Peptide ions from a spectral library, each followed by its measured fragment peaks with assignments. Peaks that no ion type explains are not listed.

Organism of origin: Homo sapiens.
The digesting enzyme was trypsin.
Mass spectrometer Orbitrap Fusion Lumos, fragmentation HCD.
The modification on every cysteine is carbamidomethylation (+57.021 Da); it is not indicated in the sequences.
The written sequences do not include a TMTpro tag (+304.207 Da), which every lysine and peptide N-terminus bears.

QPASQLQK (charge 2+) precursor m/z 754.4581
#1 305.2138	195 "whole tag"
#2 405.2773	183 "a1+"
#3 433.2722	879 "b1+"
#4 451.3192	304 "y1+"
#5 497.2711	31 "int. PASQL"
#6 530.3235	34 "b2+"
#7 538.3235	74 "y7++"
#8 562.3517	51 "y2-NH3+"
#9 579.3776	197 "y2+"
#10 601.3615	97 "b3+"
#11 625.3301	57 "int. PASQLQ"
#12 688.3927	35 "b4+"
#13 692.4617	169 "y3+"
#14 745.4518	58 "precursor-H2O++"
#15 745.9442	82 "precursor-NH3++"
#16 788.4609	26 "a5+"
#17 816.4507	104 "b5+"
#18 820.5206	76 "y4+"
#19 907.5522	159 "y5+"
#20 929.5385	122 "b6+"
#21 978.5887	37 "y6+"
#22 1057.5977	108 "b7+"
#23 1075.6412	999 "y7+"
Certainty: 0.99

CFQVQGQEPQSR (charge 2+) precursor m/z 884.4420
#1 175.1186	100 "y1+"
#2 305.2141	141 "whole tag"
#3 465.2444	235 "b1+"
#4 470.2350	287 "y4-NH3+"
#5 487.2620	999 "y4+"
#6 612.3128	154 "b2+"
#7 712.3766	114 "a3+"
#8 740.3715	473 "b3+"
#9 801.3831	283 "y7+"
#10 811.4461	58 "a4+"
#11 839.4394	345 "b4+"
#12 875.4342	137 "precursor-H2O++"
#13 875.9284	247 "precursor-NH3++"
#14 929.4432	259 "y8+"
#15 939.5003	69 "a5+"
#16 967.4972	327 "b5+"
#17 1024.5223	77 "b6+"
#18 1028.5110	246 "y9+"
#19 1152.5763	164 "b7+"
#20 1156.5695	170 "y10+"
#21 1281.6204	403 "b8+"
#22 1303.6368	439 "y11+"
Certainty: 0.99

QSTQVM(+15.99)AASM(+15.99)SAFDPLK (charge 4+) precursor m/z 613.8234
#1 120.0806	192 "imm(F)"
#2 183.1489	136 "int. PL-CO"
#3 185.0918	38 "int. DP-CO"
#4 211.1437	51 "int. PL"
#5 213.0866	34 "int. DP"
#6 217.0639	44 "int. SM(+15.99)-H2O"
#7 219.0794	45 "int. M(+15.99)A"
#8 230.1133	30 "int. TQ"
#9 235.0744	91 "int. SM(+15.99)"
#10 263.1023	66 "int. FD"
#11 304.0958	79 "int. SM(+15.99)S-H2O"
#12 305.2141	67 "whole tag"
#13 306.1115	42 "int. ASM(+15.99)"
#14 322.1064	33 "int. SM(+15.99)S"
#15 331.2317	527 "y3++"
#16 388.7455	53 "y4++"
#17 393.1433	29 "int. ASM(+15.99)S"
#18 433.2724	154 "b1+"
#19 451.3195	999 "y1+"
#20 502.2923	29 "b2-H2O+"
#21 520.3047	75 "b2+"
#22 564.4034	366 "y2+"
#23 603.3419	83 "b3-H2O+"
#24 621.3520	139 "b3+"
#25 661.4561	858 "y3+"
#26 721.4151	32 "a4+"
#27 731.3994	37 "b4-H2O+"
#28 749.4099	440 "b4+"
#29 776.4825	146 "y4+"
#30 848.4783	231 "b5+"
#31 923.5500	83 "y5+"
#32 995.5132	112 "b6+"
#33 1066.5494	83 "b7+"
#34 1137.5863	141 "b8+"
#35 1138.5887	143 "b8+ isotope"
#36 1224.6187	41 "b9+"
Certainty: 0.99